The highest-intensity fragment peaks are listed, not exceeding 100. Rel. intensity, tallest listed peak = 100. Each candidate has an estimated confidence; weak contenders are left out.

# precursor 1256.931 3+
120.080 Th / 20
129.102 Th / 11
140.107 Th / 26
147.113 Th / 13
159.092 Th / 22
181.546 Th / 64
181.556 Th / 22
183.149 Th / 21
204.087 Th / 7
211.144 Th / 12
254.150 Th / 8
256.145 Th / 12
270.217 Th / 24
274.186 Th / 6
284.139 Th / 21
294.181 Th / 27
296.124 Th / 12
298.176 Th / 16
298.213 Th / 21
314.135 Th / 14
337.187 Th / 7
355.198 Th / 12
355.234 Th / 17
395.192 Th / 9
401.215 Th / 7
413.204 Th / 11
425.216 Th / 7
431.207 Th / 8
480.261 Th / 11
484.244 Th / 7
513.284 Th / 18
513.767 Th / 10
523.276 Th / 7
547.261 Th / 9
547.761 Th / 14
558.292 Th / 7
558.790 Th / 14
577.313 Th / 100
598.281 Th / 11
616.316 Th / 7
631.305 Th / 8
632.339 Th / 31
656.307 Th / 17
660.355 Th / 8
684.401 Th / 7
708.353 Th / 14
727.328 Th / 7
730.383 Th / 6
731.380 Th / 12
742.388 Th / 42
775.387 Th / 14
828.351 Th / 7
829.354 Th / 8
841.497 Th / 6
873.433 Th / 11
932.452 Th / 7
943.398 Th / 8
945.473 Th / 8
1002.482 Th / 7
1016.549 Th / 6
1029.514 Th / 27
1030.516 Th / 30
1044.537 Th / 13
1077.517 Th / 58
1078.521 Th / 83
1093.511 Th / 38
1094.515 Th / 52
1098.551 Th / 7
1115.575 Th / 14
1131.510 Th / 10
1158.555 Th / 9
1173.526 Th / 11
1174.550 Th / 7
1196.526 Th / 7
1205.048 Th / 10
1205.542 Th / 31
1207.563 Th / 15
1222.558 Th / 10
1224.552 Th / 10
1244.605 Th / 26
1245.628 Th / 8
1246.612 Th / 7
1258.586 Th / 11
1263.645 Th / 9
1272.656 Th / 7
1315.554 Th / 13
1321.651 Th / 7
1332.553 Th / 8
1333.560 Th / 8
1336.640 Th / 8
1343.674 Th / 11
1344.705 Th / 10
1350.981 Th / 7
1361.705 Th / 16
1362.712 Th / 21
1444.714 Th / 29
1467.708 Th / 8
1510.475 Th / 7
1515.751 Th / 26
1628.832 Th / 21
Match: KIGYNPD[Carbamidomethyl]TVAFVPISGWNGDNMLEPSANM[Oxidation]PWFK, probability 20% or K[Carbamidomethyl]IGYNPDTVAFVPISGWNGDNMLEPSANM[Oxidation]PWFK, probability 10% or none of these, probability 70%
The fragments leave the site open.
Ion assignments (top candidate): 147.113 y1; 294.181 y2; 480.261 y3; 577.313 y4; 1093.511 y9; 547.261 y9 2+; 1222.558 y10; 337.187 b6 2+; 523.276 b9 2+; 558.790 b10 2+; 1263.645 b11; 1362.712 b12; 730.383 b13 2+; 129.102 y1-H2O; 660.355 y5-CH4SO; 1029.514 y9-CH4SO; 1158.555 y10-CH4SO; 1205.542 y10-NH3; 1098.551 b10-H2O; 1245.628 b11-H2O; 1246.612 b11-NH3; 1344.705 b12-H2O; 296.124 internal EPS-H2O; 298.176 internal PIS; 314.135 internal EPS; 355.198 internal PISG; 431.207 internal PWF; 120.080 imm(F); 159.092 imm(W); 1030.516 y9-CH4SO 13C; 1094.515 y9 13C

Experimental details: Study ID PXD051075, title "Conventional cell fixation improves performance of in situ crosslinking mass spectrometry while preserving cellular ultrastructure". Organisms in this study: Escherichia coli and Homo sapiens. Recorded for this sample: strain: A549; material: cells; treatment: no fixation; dose: 1 mM labeling reagent; time: 30 min labeling; medium: Ham's F-12K with 10% FBS. For digestion, trypsin was used. The instrument in this experiment was Orbitrap Eclipse; ions were fragmented by HCD.